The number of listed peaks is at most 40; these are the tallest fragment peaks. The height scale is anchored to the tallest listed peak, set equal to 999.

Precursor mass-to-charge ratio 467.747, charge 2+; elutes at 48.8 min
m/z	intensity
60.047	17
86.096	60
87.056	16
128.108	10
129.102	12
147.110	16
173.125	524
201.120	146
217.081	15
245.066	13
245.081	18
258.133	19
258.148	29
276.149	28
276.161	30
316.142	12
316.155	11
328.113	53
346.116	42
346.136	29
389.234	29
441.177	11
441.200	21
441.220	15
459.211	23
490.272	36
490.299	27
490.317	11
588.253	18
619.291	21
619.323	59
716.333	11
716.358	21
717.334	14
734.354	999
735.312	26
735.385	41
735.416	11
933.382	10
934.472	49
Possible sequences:
- SIDETLEK, high
Formula: C39H67N9O17; Cleavages seen: 6 of 7; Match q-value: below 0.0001; Protein: Aldo/keto reductase (Lreu_1933, A5VMU1); Location: 90-97; Observed mass: 933.479 Da
Peak labels: 734.354: y6, 173.125: a2, 201.120: b2, 86.096: immonium L/I, 619.323: y5, 328.113: internal-DET-H2O, 934.472: parent, 346.116: internal-DET, 276.161: y2, 258.148: y2-H2O, 389.234: y3, 490.299: y4, 459.211: parent-NH3++, 716.358: y6-H2O, 147.110: y1, 717.334: y6-NH3, 129.102: y1-H2O, 316.155: b3

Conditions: Cells removed by repeated centrifugation and 0.45 µm filtration; vesicles pelleted by ultracentrifugation. Pellets lysed by pressure in n-propanol/ammonium bicarbonate; pressure-cycling trypsin digestion; C18 nano-LC 180 min gradient, TripleTOF 5600 data-dependent MS/MS. enzyme=trypsin. The instrument was TripleTOF 5600.